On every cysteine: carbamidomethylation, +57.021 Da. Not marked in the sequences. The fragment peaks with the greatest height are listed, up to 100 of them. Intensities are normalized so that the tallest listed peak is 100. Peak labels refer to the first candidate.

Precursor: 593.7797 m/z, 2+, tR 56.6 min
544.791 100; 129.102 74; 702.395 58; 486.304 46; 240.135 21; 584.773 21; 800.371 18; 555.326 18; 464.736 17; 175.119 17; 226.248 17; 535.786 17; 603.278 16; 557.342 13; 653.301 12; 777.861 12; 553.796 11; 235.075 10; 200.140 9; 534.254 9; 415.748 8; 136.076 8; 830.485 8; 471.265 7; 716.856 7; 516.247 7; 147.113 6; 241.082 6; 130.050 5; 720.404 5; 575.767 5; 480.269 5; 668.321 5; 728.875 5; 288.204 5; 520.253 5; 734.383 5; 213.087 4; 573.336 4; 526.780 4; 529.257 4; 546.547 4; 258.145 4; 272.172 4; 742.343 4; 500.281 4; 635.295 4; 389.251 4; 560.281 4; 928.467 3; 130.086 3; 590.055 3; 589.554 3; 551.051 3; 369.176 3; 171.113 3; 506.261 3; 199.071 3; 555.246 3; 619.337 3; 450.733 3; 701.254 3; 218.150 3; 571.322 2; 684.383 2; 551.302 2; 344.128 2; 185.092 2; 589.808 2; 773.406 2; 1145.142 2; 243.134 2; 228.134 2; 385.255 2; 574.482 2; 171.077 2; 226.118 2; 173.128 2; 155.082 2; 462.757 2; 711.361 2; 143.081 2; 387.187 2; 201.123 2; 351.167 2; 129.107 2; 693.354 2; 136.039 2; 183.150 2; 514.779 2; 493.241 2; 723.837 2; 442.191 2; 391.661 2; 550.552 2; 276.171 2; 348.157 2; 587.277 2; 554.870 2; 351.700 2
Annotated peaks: 130.05 b1 | 175.12 y1 | 240.14 EK-H2O internal | 241.08 b2-H2O | 258.15 EK internal | 276.17 KF internal | 288.20 y2 | 351.70 y6-H3PO4 2+ | 369.18 b3-H2O | 387.19 b3 | 389.25 y3 | 415.75 y7-H3PO4 2+ | 464.74 y7 2+ | 480.27 y8-H3PO4 2+ | 486.30 y4 | 506.26 a4 | 516.25 b4-H2O | 520.25 y8-H2O 2+ | 529.26 y8 2+ | 534.25 b4 | 544.79 p-H3PO4 2+ | 555.33 y5-H3PO4 | 584.77 p-H2O 2+ | 603.28 b5-H3PO4 | 635.30 y5-H2O | 653.30 y5 | 701.25 b5 | 702.40 y6-H3PO4 | 800.37 y6 | 830.49 y7-H3PO4 | 928.47 y7
Peptide call: [+42.0106]-SEKFS[+79.9663]PTLR
Posterior probability: 99%
Alternatives: -
Mods: acetylation on the N-terminus and phosphorylation on S5
Calculated monoisotopic mass: 1185.5431 Da
Precursor error: +1.5 ppm
Matched intensity: 56%
Bonds covered: 8 of 8
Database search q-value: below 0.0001
Precursor neutral mass: 1185.545 Da
Residues whose order the peaks leave open: none

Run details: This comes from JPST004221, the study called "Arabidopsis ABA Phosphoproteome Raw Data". The specimen is from Arabidopsis thaliana. Sample conditions: strain: Col-0; genotype: wild type; material: shoot; treatment: abscisic acid (ABA); dose: 50 µM; time: 90 min; extract: phosphopeptide enrichment (HAMMOC). The protease used was trypsin. Tandem mass spectra were obtained on Q Exactive by means of HCD fragmentation.